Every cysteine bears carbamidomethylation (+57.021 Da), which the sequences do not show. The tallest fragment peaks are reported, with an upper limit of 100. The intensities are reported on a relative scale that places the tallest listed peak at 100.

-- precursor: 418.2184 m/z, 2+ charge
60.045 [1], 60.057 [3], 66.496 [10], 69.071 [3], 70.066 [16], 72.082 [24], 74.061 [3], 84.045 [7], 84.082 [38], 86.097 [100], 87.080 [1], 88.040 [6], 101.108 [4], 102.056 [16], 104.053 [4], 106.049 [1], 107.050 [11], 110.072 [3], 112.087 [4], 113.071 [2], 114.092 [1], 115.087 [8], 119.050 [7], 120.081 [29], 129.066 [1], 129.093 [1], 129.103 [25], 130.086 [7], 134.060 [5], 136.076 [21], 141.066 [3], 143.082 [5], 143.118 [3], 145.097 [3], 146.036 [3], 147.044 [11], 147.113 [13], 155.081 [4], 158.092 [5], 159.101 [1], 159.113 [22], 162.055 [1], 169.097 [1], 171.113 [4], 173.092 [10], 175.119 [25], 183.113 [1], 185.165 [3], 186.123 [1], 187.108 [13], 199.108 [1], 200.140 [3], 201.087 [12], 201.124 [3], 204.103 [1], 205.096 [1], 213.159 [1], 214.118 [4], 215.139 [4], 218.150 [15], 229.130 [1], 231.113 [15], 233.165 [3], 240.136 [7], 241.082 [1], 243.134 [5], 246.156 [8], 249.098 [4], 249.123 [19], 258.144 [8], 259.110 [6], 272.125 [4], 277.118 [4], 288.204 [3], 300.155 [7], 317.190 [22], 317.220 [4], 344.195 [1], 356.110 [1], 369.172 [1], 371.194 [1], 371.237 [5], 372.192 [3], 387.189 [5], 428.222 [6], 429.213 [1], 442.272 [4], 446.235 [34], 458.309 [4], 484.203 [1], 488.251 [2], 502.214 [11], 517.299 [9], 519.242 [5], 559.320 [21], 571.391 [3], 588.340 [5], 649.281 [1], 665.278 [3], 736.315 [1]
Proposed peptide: EFIEAAR (high)
Elemental formula: C37H58N10O12
Calculated monoisotopic mass: 834.4236 Da
Precursor mass error: -1.6 ppm
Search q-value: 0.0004
Organism: Paracoccus denitrificans
Neutral mass: 834.422 Da
Stretches of unproven order: E1-F2
Ions assigned: immonium E-18 at 84.045, immonium L/I at 86.097, a1 at 102.056, immonium R-17 at 112.087, immonium F at 120.081, y1-17 at 158.092, y1 at 175.119, y2-17 at 229.130, y2 at 246.156, a2 at 249.123, b2-18 at 259.110, int EAA at 272.125, b2 at 277.118, y3 at 317.190, b3-18 at 372.192, y4-18 at 428.222, y4-17 at 429.213, y4 at 446.235, b4 at 519.242, y5 at 559.320

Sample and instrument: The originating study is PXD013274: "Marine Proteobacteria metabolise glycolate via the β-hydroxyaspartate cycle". The sample material stems from Paracoccus denitrificans PD1222. Protease for the digest: trypsin. Instrument: Q Exactive.